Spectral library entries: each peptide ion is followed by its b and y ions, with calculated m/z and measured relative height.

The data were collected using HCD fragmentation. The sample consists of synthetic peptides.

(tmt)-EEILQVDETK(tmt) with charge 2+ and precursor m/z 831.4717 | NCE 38
> 1303.7307 30 <y9>;
> 1286.6677 20 <b9>;
> 1185.6200 50 <b8>;
> 1174.6881 40 <y8>;
> 1061.6040 130 <y7>;
> 1056.5775 160 <b7>;
> 948.5200 140 <y6>;
> 941.5505 100 <b6>;
> 842.4821 370 <b5>;
> 820.4614 210 <y5>;
> 721.3929 250 <y4>;
> 714.4235 410 <b4>;
> 606.3660 420 <y3>;
> 601.3395 579 <b3>;
> 488.2554 999 <b2>;
> 477.3234 340 <y2>;
> 376.2757 310 <y1>;
> 359.2128 340 <b1>

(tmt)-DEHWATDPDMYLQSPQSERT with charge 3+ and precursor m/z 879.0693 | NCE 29
> 1551.7108 180 <y13>;
> 1427.6099 40 <b10>;
> 1339.6311 80 <y11>;
> 1296.5695 40 <b9>;
> 1208.5906 200 <y10>;
> 1084.4897 440 <b7>;
> 1045.5272 360 <y9>;
> 969.4628 50 <b6>;
> 932.4432 480 <y8>;
> 916.4116 70 <b13++>;
> 868.4151 160 <b5>;
> 852.3823 100 <b12++>;
> 804.3846 569 <y7>;
> 797.3780 140 <b4>;
> 795.8403 250 <b11++>;
> 776.3590 40 <y13++>;
> 717.3526 450 <y6>;
> 714.3086 470 <b10++>;
> 648.7883 999 <b9++>;
> 620.2998 60 <y5>;
> 611.2986 649 <b3>;
> 591.2749 20 <b8++>;
> 542.7485 929 <b7++>;
> 492.2412 110 <y4>;
> 485.2350 110 <b6++>;
> 474.2397 120 <b2>;
> 434.7112 350 <b5++>;
> 405.2092 50 <y3>;
> 399.1926 320 <b4++>;
> 359.1799 50 <y6++>;
> 345.1971 220 <b1>;
> 306.1530 90 <b3++>;
> 276.1666 80 <y2>

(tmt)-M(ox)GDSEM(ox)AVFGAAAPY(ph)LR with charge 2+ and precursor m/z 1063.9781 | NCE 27
> 1578.7021 290 <y14>;
> 1499.6708 320 <b13>;
> 1428.6337 220 <b12>;
> 1362.6276 80 <y12>;
> 1357.5966 90 <b11>;
> 1286.5594 60 <b10>;
> 1229.5380 150 <b9>;
> 1215.5922 120 <y11>;
> 1144.5551 130 <y10>;
> 1082.4696 330 <b8>;
> 1045.4867 549 <y9>;
> 912.3640 80 <b6>;
> 898.4183 290 <y8>;
> 841.3968 160 <y7>;
> 770.3597 330 <y6>;
> 765.3286 110 <b5>;
> 699.3226 579 <y5>;
> 636.2861 70 <b4>;
> 628.2855 999 <y4>;
> 549.2540 629 <b3>;
> 434.2271 40 <b2>;
> 377.2056 160 <b1>;
> 288.2030 50 <y2>;
> 175.1190 280 <y1>